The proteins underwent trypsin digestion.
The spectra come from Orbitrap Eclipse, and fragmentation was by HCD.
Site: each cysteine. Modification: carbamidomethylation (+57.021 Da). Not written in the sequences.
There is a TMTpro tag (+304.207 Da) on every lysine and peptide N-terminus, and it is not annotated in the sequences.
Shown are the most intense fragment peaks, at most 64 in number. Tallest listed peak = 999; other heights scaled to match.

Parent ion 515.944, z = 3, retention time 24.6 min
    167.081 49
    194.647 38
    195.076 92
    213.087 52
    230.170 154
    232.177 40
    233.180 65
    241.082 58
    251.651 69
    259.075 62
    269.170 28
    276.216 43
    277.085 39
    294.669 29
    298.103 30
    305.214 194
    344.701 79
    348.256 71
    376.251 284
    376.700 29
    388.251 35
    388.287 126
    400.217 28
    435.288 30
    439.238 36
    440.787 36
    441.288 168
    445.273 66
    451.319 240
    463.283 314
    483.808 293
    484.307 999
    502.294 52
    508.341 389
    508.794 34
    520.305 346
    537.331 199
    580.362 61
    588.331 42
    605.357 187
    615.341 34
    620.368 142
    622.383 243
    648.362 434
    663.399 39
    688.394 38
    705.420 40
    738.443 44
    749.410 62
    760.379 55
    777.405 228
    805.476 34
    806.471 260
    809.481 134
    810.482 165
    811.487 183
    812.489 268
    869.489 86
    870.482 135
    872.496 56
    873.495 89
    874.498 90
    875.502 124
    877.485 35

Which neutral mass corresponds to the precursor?
(m/z − 1.00728) × 3 = 1544.810 Da.

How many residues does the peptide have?
Residue count: 9.

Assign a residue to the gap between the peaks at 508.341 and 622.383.
Between the peaks lies a gap of 114.042, matching asparagine (N), for which the residue mass is 114.043.

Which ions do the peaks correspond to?
451.319 (y1 +K), 508.341 (y2 +G), 622.383 (y3 +N), 376.251 (b1 +A), 463.283 (b2 +S), 520.305 (b3 +G), 648.362 (b4 +Q), 777.405 (b5 +E), 605.357 (y3-NH3), 705.420 (y4-CH4SO), 376.700 (y4-NH3++), 445.273 (b2-H2O), 502.294 (b3-H2O), 760.379 (b5-NH3), 348.256 (a1), 435.288 (a2), 620.368 (a4), 749.410 (a5), 305.214 (intact tag)

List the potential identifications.
ASGQEM(+15.99)NGK, 99%

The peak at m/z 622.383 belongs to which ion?
That's y3 at m/z 622.383, in other words the last 3 residues (NGK), charge 1+.

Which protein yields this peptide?
Tubulin polymerization-promoting protein family member 3 (Tppp3, Q9CRB6), residues 25 to 33.

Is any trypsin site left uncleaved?
No, none.